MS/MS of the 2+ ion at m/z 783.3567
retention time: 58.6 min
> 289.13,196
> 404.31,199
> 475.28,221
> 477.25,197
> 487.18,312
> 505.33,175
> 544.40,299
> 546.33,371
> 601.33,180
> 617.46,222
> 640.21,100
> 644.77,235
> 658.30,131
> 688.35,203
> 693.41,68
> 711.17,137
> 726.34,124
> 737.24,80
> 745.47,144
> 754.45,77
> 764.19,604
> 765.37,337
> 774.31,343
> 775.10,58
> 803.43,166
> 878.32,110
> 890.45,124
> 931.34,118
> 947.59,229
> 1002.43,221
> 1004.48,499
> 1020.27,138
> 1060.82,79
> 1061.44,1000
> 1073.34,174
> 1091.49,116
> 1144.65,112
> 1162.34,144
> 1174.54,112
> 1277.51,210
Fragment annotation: y3 289.13 | y4 404.31 | y5 475.28 | y12²⁺ 487.18 | y6 546.33 | y7 617.46 | y16²⁺ 644.77 | y8 688.35 | prec-H2O²⁺ 774.31 | b11 878.32 | b12-H2O 931.34 | b13-H2O 1002.43 | b13 1020.27 | b14-H2O 1073.34 | b14 1091.49 | b15-H2O 1144.65 | b15 1162.34 | b16 1277.51
Candidates: {"GYGGDSGAAAAAAAADGGR": 0.90}
Molecular formula: C62H96N22O26
Precursor mass error: +7.8 ppm
Matched intensity: 43%
Backbone bonds with an ion: 8 of 18
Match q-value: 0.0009
From protein: Major ampullate spidroin 3C variant 1 (MaSp3C1, A0A8X7BMM6)
Position in protein: 396-414
Species: Trichonephila clavipes

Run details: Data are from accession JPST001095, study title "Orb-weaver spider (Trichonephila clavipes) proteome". The sample material stems from Trichonephila clavipes. Recorded for this sample: material: dragline silk. Enzyme used for proteolysis: trypsin. Acquisition instrument: LTQ Orbitrap. Low-resolution MS/MS; allow 0.5 m/z on fragment masses.